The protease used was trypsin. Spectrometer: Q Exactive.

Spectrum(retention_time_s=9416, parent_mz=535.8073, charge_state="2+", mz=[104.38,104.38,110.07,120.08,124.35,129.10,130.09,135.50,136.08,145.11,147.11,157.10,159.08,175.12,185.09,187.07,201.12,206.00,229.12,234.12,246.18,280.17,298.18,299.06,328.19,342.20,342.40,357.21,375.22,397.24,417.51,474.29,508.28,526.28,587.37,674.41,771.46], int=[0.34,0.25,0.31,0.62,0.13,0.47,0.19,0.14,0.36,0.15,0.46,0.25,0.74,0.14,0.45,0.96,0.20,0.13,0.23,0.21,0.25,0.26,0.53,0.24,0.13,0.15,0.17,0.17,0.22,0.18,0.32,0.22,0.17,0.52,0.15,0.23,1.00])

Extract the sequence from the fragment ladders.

A precursor at m/z 535.8073 with charge 2+ means a neutral mass of 1069.600 Da.

With water plus a proton (19.018) as the starting point, the y ladder from the C-terminus reads:
y1 147.11: +128.09 = K
y2 246.18: +99.07 = V
y3 375.22: +129.04 = E
y4 474.29: +99.07 = V
y5 587.37: +113.08 = L/I
y6 674.41: +87.04 = S
y7 771.46: +97.05 = P
How far from the last y ion to MH+? 299.15 = maybe L/I + W; order not shown

Partial sequence: [299.15 Da]PSLVEVK. L = Leu or Ile.

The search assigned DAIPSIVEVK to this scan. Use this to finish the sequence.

299.15 Da is DAI, whose residues add up to 299.148.
Its calculated mass is 1069.602 Da, and the precursor gives 1069.600.

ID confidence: 99%
Assigned peaks: {"129.10": "y1-H2O", "130.09": "y1-NH3", "147.11": "y1", "159.08": "a2", "187.07": "b2", "246.18": "y2", "280.17": "int(IPS-H2O)", "298.18": "int(IPS)", "328.19": "int(VEV)", "342.20": "int(IVE)", "357.21": "y3-H2O", "375.22": "y3", "397.24": "int(PSIV)", "474.29": "y4", "526.28": "int(PSIVE)", "587.37": "y5", "674.41": "y6", "771.46": "y7"}